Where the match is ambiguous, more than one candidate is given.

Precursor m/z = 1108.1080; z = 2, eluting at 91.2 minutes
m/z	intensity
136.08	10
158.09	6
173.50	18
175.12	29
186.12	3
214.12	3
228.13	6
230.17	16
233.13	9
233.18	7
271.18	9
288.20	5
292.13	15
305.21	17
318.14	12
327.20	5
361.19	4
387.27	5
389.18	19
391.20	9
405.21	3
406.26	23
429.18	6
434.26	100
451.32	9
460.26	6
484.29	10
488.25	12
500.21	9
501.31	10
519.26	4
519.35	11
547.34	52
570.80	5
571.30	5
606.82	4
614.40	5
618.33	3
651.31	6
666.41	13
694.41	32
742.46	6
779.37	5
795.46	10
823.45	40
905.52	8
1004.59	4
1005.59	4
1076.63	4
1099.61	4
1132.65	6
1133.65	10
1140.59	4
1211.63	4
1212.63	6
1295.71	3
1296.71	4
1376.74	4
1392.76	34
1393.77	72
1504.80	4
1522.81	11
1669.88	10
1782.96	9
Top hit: (+304.21)-ELFEPYGAVYQINVLR
Certainty: near certain, 99%
Mods: a TMTpro tag on the N-terminus | Formula: C98[13C]7H160N22[15N]2O28 | Calculated mass: 2214.2009 Da | Species: Rattus norvegicus | Measured neutral mass: 2214.201 Da | Residues the ladder does not order: none
Peaks accounted for: 136.08 -> immonium Y; 158.09 -> y1-NH3; 175.12 -> y1; 186.12 -> internal NV-CO; 214.12 -> internal NV; 228.13 -> internal IN; 271.18 -> y2-NH3; 288.20 -> y2; 292.13 -> internal YQ; 305.21 -> whole tag; 318.14 -> internal PYG; 327.20 -> internal INV; 387.27 -> y3; 389.18 -> internal PYGA; 391.20 -> internal VYQ; 405.21 -> internal YQI; 406.26 -> a1; 434.26 -> b1; 484.29 -> y4-NH3; 488.25 -> internal PYGAV; 501.31 -> y4; 519.26 -> internal YQIN; 519.35 -> a2; 547.34 -> b2; 614.40 -> y5; 651.31 -> internal PYGAVY; 666.41 -> a3; 694.41 -> b3; 742.46 -> y6; 795.46 -> a4; 823.45 -> b4; 905.52 -> y7; 1004.59 -> y8; 1005.59 -> y8 isotope; 1132.65 -> y10; 1140.59 -> b7; 1211.63 -> b8; 1295.71 -> y11; 1296.71 -> y11 isotope; 1392.76 -> y12

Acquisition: Taxon: Rattus norvegicus. Proteins were proteolysed with trypsin. Which instrument and fragmentation? Orbitrap Fusion and HCD.